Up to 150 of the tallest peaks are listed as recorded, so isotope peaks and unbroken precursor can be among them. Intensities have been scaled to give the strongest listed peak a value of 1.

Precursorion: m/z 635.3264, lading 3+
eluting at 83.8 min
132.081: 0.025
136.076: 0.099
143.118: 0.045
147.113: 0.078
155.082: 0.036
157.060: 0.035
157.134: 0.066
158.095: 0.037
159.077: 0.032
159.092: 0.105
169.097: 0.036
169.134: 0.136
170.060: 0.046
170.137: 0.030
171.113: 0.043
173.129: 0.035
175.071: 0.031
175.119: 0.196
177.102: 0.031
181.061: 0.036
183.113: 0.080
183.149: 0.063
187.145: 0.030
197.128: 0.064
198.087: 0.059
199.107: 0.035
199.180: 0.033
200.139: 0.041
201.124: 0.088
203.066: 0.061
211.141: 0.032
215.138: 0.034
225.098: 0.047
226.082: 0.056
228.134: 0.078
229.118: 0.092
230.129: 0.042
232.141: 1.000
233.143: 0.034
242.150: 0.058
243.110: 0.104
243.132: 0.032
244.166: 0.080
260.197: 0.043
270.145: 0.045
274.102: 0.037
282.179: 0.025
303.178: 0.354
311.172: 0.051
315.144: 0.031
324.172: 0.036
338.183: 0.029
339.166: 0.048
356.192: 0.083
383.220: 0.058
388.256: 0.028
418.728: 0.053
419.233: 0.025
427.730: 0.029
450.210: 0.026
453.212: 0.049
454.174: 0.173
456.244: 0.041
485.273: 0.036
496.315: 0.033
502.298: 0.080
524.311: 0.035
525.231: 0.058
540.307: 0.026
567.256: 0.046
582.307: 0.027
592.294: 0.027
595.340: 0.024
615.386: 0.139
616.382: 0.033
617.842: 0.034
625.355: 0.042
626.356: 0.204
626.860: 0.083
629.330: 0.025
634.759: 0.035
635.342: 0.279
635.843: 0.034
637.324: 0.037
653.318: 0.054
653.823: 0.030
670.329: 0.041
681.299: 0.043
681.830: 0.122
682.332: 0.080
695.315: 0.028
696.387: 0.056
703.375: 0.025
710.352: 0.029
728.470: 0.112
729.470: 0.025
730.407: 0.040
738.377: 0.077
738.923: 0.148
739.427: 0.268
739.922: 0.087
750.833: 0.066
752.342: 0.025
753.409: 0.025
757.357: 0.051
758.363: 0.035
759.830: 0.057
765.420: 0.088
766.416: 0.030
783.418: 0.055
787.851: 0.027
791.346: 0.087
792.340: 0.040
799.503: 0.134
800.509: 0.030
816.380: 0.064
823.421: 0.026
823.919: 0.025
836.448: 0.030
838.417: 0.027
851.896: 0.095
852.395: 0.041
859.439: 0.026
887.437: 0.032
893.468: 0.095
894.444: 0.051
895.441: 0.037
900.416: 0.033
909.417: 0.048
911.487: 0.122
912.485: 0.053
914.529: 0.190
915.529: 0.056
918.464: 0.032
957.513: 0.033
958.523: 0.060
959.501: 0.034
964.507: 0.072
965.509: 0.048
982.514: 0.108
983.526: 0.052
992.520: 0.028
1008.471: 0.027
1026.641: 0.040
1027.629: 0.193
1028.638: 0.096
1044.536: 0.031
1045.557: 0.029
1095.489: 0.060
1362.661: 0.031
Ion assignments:
- y1, 175.119
- y2, 232.141
- y3, 303.178
- y4, 454.174
- y5, 567.256
- y6, 681.299
- b2, 199.107
- b3, 270.145
- b5, 496.315
- b6, 625.355
- b7, 696.387
- b8, 783.418
- b10, 911.487
- b11, 982.514
- y1-NH3, 158.095
- y7-NH3, 792.340
- y8-NH3++, 453.212
- b8-H2O, 765.420
- b9-H2O, 836.448
- b10-H2O, 893.468
- b11-H2O, 964.507
- a2, 171.113
- a3, 242.150
- p-H2O+++, 629.330
- PAI internal, 282.179
- IQN internal, 356.192
- PAILE internal, 524.311
- y2 13C, 233.143
- b10 13C, 912.485
- b11-H2O 13C, 965.509
- b11 13C, 983.526
Likeliest peptide: TPAILEASAGAIQNLC(+47.98)AGR [90%]
Elemental formula: C78H134N24O29S
Mass error: +5.5 ppm
Intensity explained: 32%
Species: Homo sapiens
Measured neutral mass: 1902.957 Da
Stretches of unproven order: T1-P2, A9-G10, I12-Q13

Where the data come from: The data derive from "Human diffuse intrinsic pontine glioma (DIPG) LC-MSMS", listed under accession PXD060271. Organism(s): Homo sapiens. Experimental condition: material: cells; extract: anti-Flag immunoprecipitation. The proteins underwent trypsin digestion. How were the spectra acquired? On Q Exactive HF, using HCD.